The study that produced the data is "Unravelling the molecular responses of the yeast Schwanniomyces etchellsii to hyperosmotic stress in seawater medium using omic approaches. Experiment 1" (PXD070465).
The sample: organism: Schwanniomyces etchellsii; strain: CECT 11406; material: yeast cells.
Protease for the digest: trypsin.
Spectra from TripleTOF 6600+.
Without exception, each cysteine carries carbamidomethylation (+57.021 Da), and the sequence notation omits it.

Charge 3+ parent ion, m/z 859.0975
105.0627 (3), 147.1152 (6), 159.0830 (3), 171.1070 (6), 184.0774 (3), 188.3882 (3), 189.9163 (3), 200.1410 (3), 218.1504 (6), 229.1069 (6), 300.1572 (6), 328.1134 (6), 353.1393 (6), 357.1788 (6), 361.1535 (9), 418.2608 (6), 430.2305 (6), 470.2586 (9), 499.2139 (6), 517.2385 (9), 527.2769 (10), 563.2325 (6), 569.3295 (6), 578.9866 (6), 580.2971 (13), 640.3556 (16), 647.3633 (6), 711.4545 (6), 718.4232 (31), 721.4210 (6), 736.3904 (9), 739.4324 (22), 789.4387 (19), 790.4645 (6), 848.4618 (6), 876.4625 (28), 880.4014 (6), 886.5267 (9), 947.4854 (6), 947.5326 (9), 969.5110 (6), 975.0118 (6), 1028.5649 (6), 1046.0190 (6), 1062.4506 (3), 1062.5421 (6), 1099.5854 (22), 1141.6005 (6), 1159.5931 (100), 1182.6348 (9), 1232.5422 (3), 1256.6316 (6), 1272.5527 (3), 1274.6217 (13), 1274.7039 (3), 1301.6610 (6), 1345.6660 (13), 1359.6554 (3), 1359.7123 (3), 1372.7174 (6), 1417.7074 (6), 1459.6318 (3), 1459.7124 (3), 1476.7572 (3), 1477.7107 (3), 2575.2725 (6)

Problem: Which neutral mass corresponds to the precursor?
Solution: First m/z − 1.00728, then × 3: 2574.271 Da.

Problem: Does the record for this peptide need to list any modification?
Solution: No, nothing to report.

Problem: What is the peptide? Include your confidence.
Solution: ALDGLAVVSCIMADPDASAATQSLAK (prob. 0.98)

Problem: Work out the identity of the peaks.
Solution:
- y1, 147.1152
- y2, 218.1504
- y4, 418.2608
- y6, 647.3633
- y7, 718.4232
- y8, 789.4387
- y9, 876.4625
- y10, 947.5326
- y11, 1062.5421
- y12, 1159.5931
- y12++, 580.2971
- y13, 1274.6217
- y14, 1345.6660
- b3, 300.1572
- b4, 357.1788
- b5, 470.2586
- b7, 640.3556
- b8, 739.4324
- b11, 1099.5854
- b13, 1301.6610
- y2-H2O, 200.1410
- y9-NH3++, 430.2305
- y12-H2O, 1141.6005
- y13-H2O, 1256.6316
- b8-H2O, 721.4210
- p, 2575.2725
- internal DPD, 328.1134
- internal SCI, 361.1535